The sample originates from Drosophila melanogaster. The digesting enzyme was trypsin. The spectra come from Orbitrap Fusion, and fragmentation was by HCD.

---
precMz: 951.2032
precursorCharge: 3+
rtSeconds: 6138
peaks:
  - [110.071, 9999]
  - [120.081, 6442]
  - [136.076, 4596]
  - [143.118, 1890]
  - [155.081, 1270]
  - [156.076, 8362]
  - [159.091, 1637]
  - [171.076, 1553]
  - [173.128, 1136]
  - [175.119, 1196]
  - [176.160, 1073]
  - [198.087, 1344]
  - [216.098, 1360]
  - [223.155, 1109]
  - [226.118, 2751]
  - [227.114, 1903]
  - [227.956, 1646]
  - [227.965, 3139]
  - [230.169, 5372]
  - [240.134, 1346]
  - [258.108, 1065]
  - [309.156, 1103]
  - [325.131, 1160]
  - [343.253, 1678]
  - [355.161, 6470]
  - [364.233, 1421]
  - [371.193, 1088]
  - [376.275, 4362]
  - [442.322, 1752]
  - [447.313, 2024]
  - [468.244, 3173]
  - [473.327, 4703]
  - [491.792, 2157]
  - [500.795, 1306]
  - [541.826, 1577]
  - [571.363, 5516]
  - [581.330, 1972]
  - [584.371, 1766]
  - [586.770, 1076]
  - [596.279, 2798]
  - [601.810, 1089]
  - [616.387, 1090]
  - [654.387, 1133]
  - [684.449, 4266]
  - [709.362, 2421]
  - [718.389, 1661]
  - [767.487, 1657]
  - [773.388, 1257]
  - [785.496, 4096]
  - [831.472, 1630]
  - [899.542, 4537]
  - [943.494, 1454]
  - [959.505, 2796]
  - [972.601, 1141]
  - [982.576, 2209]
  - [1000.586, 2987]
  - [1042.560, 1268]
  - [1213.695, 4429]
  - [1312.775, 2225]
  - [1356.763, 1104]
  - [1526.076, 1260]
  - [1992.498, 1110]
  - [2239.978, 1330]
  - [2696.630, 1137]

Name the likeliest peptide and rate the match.
[TMT6plex]-LVELTNTVNVPQEIIHLIGSGPAAH
Match probability: 99%

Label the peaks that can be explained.
mz,ion
156.076,y1
227.114,y2
596.279,y7
709.362,y8
959.505,y10
343.253,b1
442.322,b2
571.363,b3
684.449,b4
785.496,b5
899.542,b6
1000.586,b7
1213.695,b9
1312.775,b10
767.487,b5-H2O
982.576,b7-H2O
155.081,GP internal
198.087,TN-H2O internal
216.098,TN internal
226.118,PQ internal
240.134,PAA internal
258.108,QE internal
355.161,PQE internal
364.233,IIH internal
371.193,QEI internal
468.244,PQEI internal
581.330,PQEII internal
718.389,PQEIIH internal
110.071,immonium H
230.169,whole tag

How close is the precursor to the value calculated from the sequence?
Calculation gives m/z 951.2008, hence an error of +2.5 ppm.

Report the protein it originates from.
Vitellogenin-2 (Yp2, P02844), residues 236 to 260; number of other genes with the same peptide: 1.

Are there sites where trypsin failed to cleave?
No, none.